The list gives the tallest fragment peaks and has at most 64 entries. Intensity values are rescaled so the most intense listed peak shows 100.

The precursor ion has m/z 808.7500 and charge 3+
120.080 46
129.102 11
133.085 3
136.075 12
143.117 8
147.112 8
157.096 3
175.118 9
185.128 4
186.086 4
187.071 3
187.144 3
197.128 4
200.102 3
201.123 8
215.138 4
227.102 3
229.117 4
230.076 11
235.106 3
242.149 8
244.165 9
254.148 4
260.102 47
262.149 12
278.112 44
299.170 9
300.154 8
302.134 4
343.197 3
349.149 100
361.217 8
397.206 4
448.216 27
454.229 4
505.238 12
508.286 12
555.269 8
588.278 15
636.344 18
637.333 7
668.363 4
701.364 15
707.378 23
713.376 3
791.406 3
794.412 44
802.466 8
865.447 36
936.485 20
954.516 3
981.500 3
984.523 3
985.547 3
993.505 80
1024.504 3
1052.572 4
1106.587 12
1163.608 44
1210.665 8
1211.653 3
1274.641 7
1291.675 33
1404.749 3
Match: [Carbamyl]-SFAVGTLAETIQGLGAASAQFVSR
Posterior probability: 99%
Runners-up: -
PTMs: carbamylation on the N-terminus
Molecular formula: C106H170N30O35
Intensity explained: 83%
Bonds covered: 18 of 23
Species: Homo sapiens
Order taken from the database: S1-F2, T6-T10
Ions assigned:
175.118: y1
262.149: y2
361.217: y3
508.286: y4
636.344: y5
707.378: y6
794.412: y7
865.447: y8
936.485: y9
993.505: y10
1106.587: y11
1163.608: y12
1291.675: y13
1404.749: y14
278.112: b2
349.149: b3
448.216: b4
505.238: b5
1274.641: y13-NH3
637.333: y13-H2O²⁺
260.102: b2-H2O
588.278: b6-H2O
701.364: b7-H2O
129.102: internal VG-CO
157.096: internal VG
185.128: internal LA
186.086: internal QG
187.144: internal TL-CO
197.128: internal TL-H2O
200.102: internal AQ
215.138: internal TL
242.149: internal IQ
299.170: internal IQG
302.134: internal AET
343.197: internal TIQ
120.080: Imm-F

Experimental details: The biological material was derived from Homo sapiens. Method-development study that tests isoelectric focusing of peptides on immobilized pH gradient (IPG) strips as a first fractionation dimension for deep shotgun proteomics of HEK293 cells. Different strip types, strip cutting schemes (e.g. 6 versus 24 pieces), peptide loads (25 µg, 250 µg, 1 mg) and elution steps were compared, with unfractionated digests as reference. Experimental condition: run type: fraction series; strain: HEK293; material: cells; dose: 1 mg peptide; fraction: 01. The digestion used trypsin. Fragmentation by HCD.